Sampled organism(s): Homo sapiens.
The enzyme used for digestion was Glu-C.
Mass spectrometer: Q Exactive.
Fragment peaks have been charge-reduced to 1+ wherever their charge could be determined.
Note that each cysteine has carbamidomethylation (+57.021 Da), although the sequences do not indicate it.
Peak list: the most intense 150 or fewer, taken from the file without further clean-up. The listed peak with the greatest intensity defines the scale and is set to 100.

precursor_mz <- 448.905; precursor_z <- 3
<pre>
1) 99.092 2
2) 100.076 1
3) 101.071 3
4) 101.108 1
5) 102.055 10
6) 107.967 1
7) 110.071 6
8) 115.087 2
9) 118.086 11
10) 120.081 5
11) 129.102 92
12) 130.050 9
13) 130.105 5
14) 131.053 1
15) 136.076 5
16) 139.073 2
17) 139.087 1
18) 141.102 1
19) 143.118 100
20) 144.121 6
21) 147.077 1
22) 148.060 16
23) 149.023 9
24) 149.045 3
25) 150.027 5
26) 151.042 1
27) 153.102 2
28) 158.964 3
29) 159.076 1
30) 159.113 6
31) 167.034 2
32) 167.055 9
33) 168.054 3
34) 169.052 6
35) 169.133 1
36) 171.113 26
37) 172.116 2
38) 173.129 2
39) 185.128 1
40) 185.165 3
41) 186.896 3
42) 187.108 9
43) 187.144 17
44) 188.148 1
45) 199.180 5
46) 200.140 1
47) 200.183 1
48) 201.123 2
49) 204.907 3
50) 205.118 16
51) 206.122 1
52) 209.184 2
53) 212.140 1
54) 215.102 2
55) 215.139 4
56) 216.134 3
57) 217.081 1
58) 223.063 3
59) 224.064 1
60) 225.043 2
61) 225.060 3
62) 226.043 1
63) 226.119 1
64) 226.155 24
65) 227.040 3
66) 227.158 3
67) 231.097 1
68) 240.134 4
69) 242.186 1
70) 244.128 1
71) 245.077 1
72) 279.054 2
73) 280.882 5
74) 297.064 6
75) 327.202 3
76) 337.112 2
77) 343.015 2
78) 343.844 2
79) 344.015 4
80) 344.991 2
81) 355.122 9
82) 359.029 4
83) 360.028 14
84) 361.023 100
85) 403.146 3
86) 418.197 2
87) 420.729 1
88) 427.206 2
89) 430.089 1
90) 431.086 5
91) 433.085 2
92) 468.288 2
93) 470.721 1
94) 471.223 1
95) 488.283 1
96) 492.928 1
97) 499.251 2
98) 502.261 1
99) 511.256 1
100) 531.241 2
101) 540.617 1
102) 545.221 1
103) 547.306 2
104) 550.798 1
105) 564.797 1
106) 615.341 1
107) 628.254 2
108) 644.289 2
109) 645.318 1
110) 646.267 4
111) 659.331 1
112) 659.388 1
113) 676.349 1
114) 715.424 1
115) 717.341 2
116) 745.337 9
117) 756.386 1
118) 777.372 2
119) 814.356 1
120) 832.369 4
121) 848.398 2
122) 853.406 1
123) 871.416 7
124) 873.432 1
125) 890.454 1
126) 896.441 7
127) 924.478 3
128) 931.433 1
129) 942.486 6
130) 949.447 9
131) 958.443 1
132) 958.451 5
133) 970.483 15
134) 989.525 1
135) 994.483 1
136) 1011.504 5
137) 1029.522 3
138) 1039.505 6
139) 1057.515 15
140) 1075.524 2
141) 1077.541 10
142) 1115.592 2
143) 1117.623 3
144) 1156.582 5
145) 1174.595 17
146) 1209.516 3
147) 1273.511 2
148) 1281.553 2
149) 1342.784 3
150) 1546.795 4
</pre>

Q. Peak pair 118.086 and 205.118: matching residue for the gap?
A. Gap of 87.032 observed, consistent with residue mass 87.032 for serine (S).

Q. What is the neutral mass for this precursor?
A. It comes to 1343.693 Da, via (m/z − 1.00728) × 3.

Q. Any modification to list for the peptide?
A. None to report.

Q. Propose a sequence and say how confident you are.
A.
- AVPKTGDEKDVSV [99%]

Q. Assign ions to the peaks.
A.
m/z 100.076: y1-H2O
m/z 101.108: immonium K
m/z 102.055: immonium E
m/z 118.086: y1
m/z 143.118: a2
m/z 144.121: a2 M+1
m/z 153.102: b2-H2O
m/z 171.113: b2
m/z 172.116: b2 M+1
m/z 187.108: y2-H2O
m/z 205.118: y2
m/z 206.122: y2 M+1
m/z 327.202: int(PKT)
m/z 403.146: int(TGDE)
m/z 499.251: int(PKTGD)
m/z 547.306: y5
m/z 659.331: y6-NH3
m/z 676.349: y6
m/z 848.398: y8
m/z 931.433: y9-H2O
m/z 949.447: y9
m/z 1077.541: y10
m/z 1156.582: y11-H2O
m/z 1174.595: y11

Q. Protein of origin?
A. Hsp90 co-chaperone Cdc37 (CDC37, Q16543), residues 366 to 378.

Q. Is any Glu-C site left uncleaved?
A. Yes: after E8 (1 in all).

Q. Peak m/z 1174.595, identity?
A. Identity of m/z 1174.595: y11 - the last 11 residues (PKTGDEKDVSV), charge 1+.